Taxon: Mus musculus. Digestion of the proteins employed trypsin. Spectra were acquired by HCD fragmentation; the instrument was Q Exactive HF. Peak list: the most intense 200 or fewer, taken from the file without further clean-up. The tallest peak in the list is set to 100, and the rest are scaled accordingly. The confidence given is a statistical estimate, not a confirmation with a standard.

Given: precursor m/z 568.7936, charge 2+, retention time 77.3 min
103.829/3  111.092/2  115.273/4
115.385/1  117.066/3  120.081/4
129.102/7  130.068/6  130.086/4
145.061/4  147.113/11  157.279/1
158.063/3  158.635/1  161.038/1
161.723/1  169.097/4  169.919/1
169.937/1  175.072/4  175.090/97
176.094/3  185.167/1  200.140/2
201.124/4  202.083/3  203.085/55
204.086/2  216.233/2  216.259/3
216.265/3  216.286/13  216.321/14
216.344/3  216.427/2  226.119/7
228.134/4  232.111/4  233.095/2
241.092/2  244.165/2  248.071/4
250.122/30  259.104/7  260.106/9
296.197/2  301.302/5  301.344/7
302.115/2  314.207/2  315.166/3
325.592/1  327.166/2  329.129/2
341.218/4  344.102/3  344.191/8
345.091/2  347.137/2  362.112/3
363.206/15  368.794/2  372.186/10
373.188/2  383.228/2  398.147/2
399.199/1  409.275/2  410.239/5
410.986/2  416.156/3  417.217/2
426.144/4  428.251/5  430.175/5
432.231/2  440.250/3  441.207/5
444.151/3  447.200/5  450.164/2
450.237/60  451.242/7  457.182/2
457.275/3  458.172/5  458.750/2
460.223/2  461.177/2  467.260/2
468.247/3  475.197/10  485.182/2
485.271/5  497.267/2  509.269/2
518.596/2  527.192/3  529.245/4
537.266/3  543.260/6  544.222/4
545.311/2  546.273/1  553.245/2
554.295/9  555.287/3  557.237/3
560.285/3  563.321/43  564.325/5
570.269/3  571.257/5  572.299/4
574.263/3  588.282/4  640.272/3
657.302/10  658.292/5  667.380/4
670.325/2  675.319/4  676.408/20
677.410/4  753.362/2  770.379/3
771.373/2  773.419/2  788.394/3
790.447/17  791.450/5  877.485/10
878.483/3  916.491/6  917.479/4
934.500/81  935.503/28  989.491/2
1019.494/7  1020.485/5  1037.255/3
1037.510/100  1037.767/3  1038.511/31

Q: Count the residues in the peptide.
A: 11 residues long.

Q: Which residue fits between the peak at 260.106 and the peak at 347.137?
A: Gap 87.031: serine (S), residue mass 87.032.

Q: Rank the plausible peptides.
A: VCGSNLLSICK
Confidence: very strong
Alternative assignments: none found

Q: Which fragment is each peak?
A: int. GS-CO (117.066); y1-H2O (129.102); y1-NH3 (130.086); int. GS (145.061); y1 (147.113); int. CG (161.038); a2 (175.090); a2 isotope (176.094); int. NL-CO (200.140); int. LS (201.124); int. SN (202.083); b2 (203.085); b2 isotope (204.086); int. NL (228.134); a3 (232.111); y2-NH3 (233.095); int. GSN-H2O (241.092); int. CGS (248.071); y2 (250.122); int. GSN (259.104); b3 (260.106); int. LLS-H2O (296.197); int. LLS (314.207); int. SNL (315.166); b4-H2O (329.129); int. NLL (341.218); b4 (347.137); int. CGSN (362.112); y3 (363.206); int. GSNL (372.186); int. GSNL isotope (373.188); int. LSIC (417.217); int. SNLL (428.251); y4-H2O (432.231); b5-NH3 (444.151); y4 (450.237); y4 isotope (451.242); y9-H2O++ (458.750); b5 (461.177); y5-H2O (545.311); a6 (546.273); b6-NH3 (557.237); precursor-NH3++ (560.285); y5 (563.321); y5 isotope (564.325); b6 (574.263); b7-NH3 (670.325); y6 (676.408); y6 isotope (677.410); y7-NH3 (773.419); y7 (790.447); y7 isotope (791.450); y8 (877.485); y8 isotope (878.483); y9-H2O (916.491); y9-NH3 (917.479); y9 (934.500); y9 isotope (935.503); y10-H2O (1019.494); y10-NH3 (1020.485); y10 (1037.510); y10 isotope (1038.511)

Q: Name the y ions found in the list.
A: y1, y2, y3, y4, y5, y6, y7, y8, y9 and y10.

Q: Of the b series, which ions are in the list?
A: b2, b3, b4, b5 and b6.

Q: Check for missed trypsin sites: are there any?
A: No missed sites.